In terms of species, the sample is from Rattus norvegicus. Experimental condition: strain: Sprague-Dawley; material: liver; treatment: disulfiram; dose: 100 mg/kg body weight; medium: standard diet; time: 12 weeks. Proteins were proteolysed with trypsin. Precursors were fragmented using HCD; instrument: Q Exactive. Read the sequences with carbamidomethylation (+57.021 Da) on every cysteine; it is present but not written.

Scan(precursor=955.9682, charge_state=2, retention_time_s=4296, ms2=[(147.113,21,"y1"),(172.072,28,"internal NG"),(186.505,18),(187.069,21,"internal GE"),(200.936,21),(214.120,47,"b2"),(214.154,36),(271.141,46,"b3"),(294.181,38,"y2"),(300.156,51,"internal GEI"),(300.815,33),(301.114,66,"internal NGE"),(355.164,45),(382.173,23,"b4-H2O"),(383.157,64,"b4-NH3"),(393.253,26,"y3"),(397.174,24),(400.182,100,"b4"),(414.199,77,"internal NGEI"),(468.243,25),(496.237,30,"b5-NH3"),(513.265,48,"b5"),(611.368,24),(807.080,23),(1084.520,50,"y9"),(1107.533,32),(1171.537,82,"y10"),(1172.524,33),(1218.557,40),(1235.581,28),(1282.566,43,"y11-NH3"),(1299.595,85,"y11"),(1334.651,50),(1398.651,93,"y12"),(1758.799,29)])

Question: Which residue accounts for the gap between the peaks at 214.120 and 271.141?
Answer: The gap is 57.021, which matches glycine (G), residue mass 57.021.

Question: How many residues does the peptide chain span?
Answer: 17 residues in total.

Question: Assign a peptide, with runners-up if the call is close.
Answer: VNGEIVQSSNTNQM[Oxidation]VFK
Reliability: confident, 99%

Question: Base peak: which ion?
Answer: The peak at m/z 400.182 is assigned to b4, which represents the first 4 residues (VNGE), charge 1+.

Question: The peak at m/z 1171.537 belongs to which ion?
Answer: m/z 1171.537 corresponds to y10, i.e. the last 10 residues (SSNTNQMVFK), charge 1+.